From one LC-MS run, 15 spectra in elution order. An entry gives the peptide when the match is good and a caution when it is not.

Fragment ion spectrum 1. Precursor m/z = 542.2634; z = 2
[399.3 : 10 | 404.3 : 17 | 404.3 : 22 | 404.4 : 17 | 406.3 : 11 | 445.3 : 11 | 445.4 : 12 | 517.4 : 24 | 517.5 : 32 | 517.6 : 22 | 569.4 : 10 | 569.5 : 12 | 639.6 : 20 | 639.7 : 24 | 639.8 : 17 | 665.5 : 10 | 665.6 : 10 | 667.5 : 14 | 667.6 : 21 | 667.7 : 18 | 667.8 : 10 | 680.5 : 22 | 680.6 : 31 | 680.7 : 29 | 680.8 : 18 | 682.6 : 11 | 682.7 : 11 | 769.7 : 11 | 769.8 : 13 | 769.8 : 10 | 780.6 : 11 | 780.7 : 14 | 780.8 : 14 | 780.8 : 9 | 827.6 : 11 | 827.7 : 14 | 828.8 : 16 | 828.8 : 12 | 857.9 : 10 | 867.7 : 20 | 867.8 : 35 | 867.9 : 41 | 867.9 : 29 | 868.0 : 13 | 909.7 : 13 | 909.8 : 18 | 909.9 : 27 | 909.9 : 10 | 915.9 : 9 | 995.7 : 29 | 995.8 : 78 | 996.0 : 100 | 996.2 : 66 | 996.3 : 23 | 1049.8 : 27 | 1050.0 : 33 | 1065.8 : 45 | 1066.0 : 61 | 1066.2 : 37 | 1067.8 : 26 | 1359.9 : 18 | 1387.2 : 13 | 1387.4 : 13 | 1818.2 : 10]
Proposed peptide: SSELYLEDK (prob. 60%)
Marked peaks:
- y8, 996.0

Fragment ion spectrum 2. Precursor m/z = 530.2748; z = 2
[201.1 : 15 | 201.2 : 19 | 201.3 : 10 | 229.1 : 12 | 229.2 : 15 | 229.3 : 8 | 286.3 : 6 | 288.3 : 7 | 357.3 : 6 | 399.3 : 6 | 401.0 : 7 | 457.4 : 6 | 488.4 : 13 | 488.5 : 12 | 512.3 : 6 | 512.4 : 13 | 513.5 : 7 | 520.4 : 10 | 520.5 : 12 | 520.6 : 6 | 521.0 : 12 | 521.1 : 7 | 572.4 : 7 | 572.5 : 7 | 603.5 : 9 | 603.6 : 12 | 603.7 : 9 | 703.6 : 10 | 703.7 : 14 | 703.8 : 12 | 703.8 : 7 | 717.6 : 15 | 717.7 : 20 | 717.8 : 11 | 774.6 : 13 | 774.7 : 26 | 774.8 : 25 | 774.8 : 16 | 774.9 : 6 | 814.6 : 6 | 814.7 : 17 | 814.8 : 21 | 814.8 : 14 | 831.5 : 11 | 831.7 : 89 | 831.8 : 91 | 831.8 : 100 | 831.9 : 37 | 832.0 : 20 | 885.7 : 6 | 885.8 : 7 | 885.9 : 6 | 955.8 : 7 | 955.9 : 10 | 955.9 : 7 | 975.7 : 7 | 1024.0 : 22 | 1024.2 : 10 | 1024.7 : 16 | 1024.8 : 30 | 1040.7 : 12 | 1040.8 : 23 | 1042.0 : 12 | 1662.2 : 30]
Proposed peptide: DINNDSLLR (prob. 90%)
Marked peaks:
- a2, 201.2
- b2, 229.2
- y2, 288.3
- b4, 457.4
- y4, 488.4
- b5, 572.4
- y5, 603.6
- y6, 717.7
- y7-NH3, 814.8
- y7, 831.8
- b8, 885.8

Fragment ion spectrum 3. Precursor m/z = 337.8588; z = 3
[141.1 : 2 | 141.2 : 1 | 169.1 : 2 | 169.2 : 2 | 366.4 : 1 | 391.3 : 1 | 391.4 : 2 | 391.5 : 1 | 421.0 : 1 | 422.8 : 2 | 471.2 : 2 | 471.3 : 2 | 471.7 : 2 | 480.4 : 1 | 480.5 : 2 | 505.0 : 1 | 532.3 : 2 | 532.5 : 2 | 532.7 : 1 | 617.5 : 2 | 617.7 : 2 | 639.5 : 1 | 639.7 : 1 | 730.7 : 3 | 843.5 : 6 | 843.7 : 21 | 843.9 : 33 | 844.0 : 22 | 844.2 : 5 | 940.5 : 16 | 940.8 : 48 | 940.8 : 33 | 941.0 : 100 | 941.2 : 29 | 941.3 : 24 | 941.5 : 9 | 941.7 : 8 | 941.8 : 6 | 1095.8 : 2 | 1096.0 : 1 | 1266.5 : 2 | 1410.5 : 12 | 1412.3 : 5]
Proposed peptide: APILHDFAK (prob. 60%)
Marked peaks:
- y8++, 471.3
- y4, 480.5
- b5, 532.5
- y5, 617.5
- y6, 730.7
- y7, 843.9
- y8, 941.0

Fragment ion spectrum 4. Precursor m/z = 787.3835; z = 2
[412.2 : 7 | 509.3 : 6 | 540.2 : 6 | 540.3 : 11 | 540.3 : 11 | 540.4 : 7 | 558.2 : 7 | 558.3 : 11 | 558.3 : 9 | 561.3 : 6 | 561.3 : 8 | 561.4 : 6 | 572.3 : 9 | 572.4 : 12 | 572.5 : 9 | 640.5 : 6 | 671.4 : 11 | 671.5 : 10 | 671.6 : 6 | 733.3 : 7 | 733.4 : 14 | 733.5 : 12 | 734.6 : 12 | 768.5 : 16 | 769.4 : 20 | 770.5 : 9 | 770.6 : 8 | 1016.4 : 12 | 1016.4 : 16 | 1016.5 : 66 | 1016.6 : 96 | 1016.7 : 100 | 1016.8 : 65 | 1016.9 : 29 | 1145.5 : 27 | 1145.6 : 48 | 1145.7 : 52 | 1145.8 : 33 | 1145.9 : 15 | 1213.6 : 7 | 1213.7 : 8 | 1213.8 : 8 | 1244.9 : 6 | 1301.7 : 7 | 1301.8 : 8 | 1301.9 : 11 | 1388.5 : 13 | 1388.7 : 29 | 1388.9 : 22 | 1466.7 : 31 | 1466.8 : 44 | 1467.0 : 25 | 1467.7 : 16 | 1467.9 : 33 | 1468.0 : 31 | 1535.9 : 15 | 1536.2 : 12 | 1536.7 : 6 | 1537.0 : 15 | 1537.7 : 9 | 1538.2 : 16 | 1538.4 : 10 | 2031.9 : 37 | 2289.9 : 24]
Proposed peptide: GQSGVEPQTETVWR (prob. 90%)
Marked peaks:
- b5-NH3, 412.2
- b6-H2O, 540.3
- b6, 558.3
- y4, 561.3
- y8, 1016.7
- y9, 1145.7
- b12, 1213.7
- y10, 1244.9
- y11, 1301.9
- y12, 1388.7

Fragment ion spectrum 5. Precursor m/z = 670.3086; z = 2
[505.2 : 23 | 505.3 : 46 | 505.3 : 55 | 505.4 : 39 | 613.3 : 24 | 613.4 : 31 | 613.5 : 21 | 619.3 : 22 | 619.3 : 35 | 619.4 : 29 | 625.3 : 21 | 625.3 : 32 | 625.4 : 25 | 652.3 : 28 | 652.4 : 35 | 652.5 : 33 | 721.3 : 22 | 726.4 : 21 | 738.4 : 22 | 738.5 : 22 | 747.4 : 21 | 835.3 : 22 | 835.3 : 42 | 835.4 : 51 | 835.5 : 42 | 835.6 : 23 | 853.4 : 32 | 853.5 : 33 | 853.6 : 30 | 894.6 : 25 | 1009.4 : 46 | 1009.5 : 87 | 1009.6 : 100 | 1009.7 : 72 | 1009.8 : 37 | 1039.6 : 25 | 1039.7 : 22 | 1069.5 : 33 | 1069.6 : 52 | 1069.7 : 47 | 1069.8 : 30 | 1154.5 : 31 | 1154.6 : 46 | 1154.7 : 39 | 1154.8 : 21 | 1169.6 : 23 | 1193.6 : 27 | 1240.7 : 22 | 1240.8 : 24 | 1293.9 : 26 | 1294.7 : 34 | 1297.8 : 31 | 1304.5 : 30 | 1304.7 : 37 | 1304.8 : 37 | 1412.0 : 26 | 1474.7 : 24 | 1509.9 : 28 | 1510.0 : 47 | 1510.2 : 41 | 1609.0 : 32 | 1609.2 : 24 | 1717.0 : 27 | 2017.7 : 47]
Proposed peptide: (cam)-IC(cam)DFQNPNFK (prob. 40%)
Marked peaks:
- y4, 505.3
- y5, 619.3
- b5, 721.3
- y6, 747.4
- b6, 835.4
- y7, 894.6
- y8, 1009.6
- y9, 1169.6
- b9, 1193.6

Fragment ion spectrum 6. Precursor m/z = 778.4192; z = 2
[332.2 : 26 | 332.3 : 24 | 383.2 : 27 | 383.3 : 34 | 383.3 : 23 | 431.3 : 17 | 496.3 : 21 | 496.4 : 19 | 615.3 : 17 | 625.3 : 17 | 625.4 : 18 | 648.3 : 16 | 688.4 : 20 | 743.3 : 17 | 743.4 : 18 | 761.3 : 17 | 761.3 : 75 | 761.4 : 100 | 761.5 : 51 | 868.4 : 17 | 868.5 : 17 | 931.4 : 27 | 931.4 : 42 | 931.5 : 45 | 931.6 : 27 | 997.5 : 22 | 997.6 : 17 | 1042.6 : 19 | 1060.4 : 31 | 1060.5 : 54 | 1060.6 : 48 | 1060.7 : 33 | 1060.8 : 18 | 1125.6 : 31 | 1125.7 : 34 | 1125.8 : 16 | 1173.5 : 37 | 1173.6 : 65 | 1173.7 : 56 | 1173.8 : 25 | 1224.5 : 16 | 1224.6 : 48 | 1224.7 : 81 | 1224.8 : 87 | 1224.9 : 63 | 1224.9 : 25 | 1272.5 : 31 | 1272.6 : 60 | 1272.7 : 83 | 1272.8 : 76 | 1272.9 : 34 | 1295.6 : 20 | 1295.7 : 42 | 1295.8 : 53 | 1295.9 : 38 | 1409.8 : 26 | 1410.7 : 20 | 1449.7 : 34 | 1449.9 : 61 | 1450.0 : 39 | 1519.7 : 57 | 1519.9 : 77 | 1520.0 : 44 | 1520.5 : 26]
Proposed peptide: (cam)-LIVLENEEQVANK (prob. 75%)
Marked peaks:
- y3, 332.2
- b3, 383.3
- y4, 431.3
- b4, 496.3
- b5, 625.4
- y6, 688.4
- b7, 868.5
- y8, 931.5
- b8, 997.5
- y9-H2O, 1042.6
- y9, 1060.5
- b9, 1125.7
- y10, 1173.6
- b10, 1224.8
- y11, 1272.7
- b11, 1295.8
- b12, 1409.8
- b12 isotope, 1410.7

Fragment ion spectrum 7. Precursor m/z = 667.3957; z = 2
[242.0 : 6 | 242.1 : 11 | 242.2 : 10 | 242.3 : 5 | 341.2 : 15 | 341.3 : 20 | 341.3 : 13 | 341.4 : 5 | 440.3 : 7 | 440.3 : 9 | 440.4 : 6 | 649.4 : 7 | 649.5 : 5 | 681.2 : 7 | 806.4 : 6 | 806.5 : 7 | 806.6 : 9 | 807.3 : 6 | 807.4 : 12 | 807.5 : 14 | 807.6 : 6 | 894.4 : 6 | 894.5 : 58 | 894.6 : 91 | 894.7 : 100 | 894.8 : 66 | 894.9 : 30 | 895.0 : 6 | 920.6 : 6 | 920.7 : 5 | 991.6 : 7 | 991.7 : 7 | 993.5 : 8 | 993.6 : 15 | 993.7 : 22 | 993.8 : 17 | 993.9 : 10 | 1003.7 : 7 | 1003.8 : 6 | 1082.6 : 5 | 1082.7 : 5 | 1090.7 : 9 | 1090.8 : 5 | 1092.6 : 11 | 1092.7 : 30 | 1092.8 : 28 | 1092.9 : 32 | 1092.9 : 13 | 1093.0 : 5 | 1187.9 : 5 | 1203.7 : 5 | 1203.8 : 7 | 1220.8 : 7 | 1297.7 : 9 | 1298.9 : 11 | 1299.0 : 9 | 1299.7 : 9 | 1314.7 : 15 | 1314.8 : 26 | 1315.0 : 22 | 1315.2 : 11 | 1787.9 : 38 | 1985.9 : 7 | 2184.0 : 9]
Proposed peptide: IQVVPHITDAIK (prob. 85%)
Marked peaks:
- b2, 242.1
- b3, 341.3
- b4, 440.3
- y8, 894.7
- y9, 993.7
- b9, 1003.7
- y10, 1092.9
- b11, 1187.9
- y11-NH3, 1203.8
- y11, 1220.8

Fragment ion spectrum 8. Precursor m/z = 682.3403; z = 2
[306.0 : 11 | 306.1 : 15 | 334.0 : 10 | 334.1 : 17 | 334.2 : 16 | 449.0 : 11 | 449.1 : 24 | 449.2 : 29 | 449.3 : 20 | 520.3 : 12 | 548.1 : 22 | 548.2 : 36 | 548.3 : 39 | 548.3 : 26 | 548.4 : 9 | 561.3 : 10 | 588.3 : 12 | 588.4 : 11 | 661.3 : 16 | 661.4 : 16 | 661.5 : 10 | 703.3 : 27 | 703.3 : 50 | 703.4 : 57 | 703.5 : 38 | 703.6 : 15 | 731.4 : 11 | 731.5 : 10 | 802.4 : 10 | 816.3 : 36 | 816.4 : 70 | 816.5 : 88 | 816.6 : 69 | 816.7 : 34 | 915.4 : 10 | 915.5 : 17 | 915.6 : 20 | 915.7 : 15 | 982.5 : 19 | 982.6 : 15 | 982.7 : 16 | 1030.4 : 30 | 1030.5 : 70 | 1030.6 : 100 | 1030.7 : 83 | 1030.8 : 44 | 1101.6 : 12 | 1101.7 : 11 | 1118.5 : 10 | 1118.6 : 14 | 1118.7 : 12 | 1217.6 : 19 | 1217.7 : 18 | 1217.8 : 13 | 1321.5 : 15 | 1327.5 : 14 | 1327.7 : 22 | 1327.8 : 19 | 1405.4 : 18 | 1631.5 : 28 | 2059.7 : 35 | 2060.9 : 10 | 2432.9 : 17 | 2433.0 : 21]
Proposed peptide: (cam)-FEDVLDDQVVK (prob. 45%); else FE(cam)DVLDDQVVK (prob. 25%)
Marked peaks under the best match:
- a2, 306.1
- b2, 334.1
- b3, 449.2
- a4, 520.3
- b4, 548.3
- y5, 588.3
- b5, 661.3
- y6, 703.4
- y7, 816.5
- y8, 915.6
- y9, 1030.6
- b9-NH3, 1101.6
- b9, 1118.6
- b10, 1217.6

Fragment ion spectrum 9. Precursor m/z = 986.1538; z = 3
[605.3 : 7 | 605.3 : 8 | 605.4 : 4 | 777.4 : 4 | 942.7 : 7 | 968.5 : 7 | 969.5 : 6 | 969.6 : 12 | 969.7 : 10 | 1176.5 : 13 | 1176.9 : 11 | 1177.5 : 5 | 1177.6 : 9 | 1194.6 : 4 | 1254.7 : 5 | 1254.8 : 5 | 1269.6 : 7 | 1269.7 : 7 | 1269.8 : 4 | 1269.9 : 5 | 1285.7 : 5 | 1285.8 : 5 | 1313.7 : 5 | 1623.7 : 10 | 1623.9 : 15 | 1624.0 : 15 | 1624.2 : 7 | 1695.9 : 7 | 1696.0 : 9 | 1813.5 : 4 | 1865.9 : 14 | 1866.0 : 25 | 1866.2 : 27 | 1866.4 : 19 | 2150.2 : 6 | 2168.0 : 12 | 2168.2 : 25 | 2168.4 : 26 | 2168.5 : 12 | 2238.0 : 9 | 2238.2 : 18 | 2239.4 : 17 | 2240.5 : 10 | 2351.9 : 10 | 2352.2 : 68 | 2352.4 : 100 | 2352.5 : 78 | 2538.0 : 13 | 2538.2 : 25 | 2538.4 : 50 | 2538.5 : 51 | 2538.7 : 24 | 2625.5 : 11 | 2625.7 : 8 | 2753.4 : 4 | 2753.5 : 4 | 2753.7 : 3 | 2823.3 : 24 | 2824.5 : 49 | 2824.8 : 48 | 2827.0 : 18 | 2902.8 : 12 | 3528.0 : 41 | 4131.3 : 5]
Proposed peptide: none found

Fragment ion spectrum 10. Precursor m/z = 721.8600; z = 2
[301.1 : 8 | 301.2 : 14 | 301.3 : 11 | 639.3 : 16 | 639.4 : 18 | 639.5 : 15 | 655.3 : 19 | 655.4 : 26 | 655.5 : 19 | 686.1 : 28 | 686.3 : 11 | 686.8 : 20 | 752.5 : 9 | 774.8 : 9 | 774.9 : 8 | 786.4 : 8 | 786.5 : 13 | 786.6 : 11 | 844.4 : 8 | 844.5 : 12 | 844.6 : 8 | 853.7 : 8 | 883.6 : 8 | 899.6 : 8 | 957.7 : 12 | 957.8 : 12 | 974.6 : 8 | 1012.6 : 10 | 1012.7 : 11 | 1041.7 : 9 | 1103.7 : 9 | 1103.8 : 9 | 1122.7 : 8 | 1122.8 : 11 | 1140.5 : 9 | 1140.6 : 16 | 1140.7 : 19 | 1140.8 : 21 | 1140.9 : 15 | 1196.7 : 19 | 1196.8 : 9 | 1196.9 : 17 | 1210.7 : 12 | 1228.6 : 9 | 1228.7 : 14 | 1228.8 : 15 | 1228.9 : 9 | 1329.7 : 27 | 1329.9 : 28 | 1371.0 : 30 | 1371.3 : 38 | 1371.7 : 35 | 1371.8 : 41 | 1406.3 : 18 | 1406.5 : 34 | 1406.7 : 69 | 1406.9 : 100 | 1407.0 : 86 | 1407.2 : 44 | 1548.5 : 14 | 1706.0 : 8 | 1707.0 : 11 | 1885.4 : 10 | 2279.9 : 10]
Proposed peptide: LTTDEMISYLEK (prob. 75%)
Marked peaks:
- y5, 639.4
- y6, 752.5
- b7-H2O, 786.5
- y7, 883.6
- y8, 1012.7
- y10-H2O, 1210.7
- y10, 1228.8
- y11, 1329.9

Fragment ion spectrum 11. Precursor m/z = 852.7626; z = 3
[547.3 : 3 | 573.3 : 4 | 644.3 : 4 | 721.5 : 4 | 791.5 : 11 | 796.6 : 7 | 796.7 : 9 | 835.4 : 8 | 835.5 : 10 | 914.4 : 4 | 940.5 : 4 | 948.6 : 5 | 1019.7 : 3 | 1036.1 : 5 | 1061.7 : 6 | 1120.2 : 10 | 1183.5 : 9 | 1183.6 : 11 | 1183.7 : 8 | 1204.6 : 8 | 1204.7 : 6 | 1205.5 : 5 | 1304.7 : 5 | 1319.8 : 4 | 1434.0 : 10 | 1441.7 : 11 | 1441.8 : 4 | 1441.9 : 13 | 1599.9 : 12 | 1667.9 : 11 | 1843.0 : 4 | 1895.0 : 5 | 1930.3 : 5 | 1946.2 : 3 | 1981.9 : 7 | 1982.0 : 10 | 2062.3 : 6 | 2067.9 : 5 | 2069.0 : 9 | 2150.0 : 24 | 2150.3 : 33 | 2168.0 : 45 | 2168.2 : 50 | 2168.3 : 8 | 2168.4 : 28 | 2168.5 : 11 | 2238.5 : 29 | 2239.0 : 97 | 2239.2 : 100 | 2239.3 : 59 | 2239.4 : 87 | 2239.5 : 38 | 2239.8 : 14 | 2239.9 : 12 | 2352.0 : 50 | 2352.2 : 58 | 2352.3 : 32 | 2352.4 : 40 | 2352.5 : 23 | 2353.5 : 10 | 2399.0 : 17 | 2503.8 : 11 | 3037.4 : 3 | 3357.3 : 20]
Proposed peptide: none found

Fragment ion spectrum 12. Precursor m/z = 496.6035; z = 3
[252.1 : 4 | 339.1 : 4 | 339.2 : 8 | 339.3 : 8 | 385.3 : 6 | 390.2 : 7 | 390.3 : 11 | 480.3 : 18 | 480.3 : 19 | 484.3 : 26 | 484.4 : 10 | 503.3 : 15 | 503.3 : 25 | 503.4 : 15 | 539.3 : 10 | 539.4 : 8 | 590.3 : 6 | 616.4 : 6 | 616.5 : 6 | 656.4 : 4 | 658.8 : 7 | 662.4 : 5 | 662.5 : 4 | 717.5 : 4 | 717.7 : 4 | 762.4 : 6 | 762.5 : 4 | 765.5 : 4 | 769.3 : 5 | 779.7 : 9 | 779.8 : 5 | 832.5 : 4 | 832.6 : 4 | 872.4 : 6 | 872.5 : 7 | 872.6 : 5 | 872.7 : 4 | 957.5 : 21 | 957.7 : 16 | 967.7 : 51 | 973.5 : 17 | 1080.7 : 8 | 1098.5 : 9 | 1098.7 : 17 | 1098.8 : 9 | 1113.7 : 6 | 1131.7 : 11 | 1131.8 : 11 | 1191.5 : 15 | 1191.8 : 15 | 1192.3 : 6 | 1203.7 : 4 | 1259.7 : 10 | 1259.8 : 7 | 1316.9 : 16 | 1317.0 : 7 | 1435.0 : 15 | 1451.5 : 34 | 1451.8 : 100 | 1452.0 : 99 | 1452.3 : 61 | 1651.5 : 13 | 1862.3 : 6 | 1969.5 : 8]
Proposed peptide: EVQSIVDTLLDQK (prob. 90%)
Marked peaks:
- b3-H2O, 339.2
- y3, 390.3
- b9-H2O++, 484.3
- y4, 503.3
- b5-H2O, 539.3
- y5, 616.5
- b6, 656.4
- b12-H2O++, 662.4
- y6, 717.5
- y7, 832.5
- b8, 872.5
- b10-H2O, 1080.7
- b10, 1098.7
- y10-H2O, 1113.7
- y10, 1131.8
- y11, 1259.7

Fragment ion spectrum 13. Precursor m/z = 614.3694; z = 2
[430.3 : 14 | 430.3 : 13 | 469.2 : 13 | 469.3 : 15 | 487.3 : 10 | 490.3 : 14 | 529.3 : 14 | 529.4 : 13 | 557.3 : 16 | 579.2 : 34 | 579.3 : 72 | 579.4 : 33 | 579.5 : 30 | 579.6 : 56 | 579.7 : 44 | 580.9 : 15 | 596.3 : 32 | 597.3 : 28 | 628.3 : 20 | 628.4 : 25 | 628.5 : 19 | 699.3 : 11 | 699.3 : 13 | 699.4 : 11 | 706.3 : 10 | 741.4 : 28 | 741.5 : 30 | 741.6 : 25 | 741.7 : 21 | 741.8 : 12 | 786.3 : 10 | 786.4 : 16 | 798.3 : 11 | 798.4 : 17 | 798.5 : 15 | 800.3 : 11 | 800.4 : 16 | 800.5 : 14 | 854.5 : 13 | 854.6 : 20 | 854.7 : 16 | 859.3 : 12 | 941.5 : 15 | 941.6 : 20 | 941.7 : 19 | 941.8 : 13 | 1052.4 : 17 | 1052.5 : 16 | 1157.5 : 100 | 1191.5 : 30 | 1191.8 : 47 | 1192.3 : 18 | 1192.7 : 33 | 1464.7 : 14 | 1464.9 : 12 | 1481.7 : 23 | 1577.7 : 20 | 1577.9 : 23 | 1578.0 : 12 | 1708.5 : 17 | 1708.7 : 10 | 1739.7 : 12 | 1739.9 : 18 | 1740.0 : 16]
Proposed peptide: (cam)-DNSLLVVGLLK (prob. 30%); else D(cam)NSLLVVGLLK (prob. 5%)
Marked peaks under the best match:
- y4, 430.3
- b4-H2O, 469.3
- b4, 487.3
- y5, 529.3
- y6, 628.4
- b6, 699.3
- y7, 741.5
- b7, 798.4
- y8, 854.6
- y9, 941.6

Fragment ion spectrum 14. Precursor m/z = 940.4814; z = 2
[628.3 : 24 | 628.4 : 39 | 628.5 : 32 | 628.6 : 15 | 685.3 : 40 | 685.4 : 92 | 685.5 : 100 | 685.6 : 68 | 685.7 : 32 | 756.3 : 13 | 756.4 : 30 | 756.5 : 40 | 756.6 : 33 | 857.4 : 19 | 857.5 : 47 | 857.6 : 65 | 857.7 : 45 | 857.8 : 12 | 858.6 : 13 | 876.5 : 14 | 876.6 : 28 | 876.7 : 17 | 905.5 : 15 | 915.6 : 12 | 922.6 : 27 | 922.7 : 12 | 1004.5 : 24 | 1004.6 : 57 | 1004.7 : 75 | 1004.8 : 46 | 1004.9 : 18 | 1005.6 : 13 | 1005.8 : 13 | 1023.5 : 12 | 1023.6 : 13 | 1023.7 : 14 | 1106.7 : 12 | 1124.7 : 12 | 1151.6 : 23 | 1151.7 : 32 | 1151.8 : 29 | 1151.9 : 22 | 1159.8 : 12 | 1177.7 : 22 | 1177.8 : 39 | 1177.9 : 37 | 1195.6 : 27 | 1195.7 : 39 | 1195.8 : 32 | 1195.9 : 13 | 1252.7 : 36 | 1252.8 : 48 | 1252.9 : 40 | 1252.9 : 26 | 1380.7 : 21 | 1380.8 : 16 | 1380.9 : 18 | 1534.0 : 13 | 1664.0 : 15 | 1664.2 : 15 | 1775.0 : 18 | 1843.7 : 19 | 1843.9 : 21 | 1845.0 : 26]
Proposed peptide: DTLGLQTFFTAGPQEVR (prob. 90%)
Marked peaks:
- y5 or b6, 628.3
- y6, 685.5
- y7, 756.5
- y8, 857.6
- b8, 876.6
- y9, 1004.7
- b9, 1023.7
- b10-H2O, 1106.7
- b10, 1124.7
- y10, 1151.7
- b11-H2O, 1177.8
- b11, 1195.7
- y11, 1252.8
- y12, 1380.7
- y15, 1664.2

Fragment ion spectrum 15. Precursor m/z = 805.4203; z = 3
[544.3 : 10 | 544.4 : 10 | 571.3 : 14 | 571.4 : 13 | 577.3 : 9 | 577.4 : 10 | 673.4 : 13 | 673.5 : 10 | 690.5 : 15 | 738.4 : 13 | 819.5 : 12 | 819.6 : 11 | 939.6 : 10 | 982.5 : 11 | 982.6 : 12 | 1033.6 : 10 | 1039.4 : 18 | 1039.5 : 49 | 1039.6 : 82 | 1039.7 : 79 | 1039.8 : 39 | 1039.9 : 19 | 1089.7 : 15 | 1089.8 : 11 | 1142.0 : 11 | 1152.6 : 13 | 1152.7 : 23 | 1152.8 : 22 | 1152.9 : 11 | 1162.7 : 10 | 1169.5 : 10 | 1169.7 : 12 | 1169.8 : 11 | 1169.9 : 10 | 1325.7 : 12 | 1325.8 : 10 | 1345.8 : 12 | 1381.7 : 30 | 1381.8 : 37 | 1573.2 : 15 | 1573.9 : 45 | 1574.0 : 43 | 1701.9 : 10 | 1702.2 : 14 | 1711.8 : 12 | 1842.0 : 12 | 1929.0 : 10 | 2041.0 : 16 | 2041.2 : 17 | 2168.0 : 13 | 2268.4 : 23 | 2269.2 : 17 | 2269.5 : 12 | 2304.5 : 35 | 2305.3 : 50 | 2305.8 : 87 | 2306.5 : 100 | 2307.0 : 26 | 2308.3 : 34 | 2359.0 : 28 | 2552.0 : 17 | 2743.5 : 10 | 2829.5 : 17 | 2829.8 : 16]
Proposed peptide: VDEIANALLNSNASSLEEGLQVK (prob. 50%)
Marked peaks:
- y5, 544.3
- y6, 673.4
- y14++, 738.4
- b9, 939.6
- y10, 1089.7
- b13, 1325.7
- y16, 1701.9
- b20, 2041.2
- b22, 2268.4
- b22 isotope, 2269.2

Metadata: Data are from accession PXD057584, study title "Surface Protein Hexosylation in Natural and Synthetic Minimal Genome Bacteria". Species listed for the study: Mycoplasmoides genitalium G37 and Mycoplasma mycoides subsp. capri str. GM12. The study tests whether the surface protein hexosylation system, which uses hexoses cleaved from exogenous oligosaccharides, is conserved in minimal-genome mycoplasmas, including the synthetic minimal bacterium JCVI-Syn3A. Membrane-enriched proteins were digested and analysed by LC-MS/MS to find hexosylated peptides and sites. Stationary-phase cells grown in SP4 with maltose, PBS-washed, osmotically lysed, membranes pelleted at 36,000 x g; Rapigest, reduction/alkylation, trypsin/Lys-C digest, C18 cleanup; nanoLC C18 on Orbitrap Velos Pro, top-18 CID DDA. Sample conditions: strain: JCVI-Syn3A; material: membrane-enriched cell fraction; genotype: synthetic minimal genome; medium: SP4 medium with 3 mg/mL maltose; time: stationary phase; extract: trypsin/Lys-C digest, C18 cleanup. Proteins were subjected to digestion with trypsin. Tandem mass spectra were obtained on LTQ Orbitrap Velos Pro. Fragment m/z values are accurate only to about 0.5.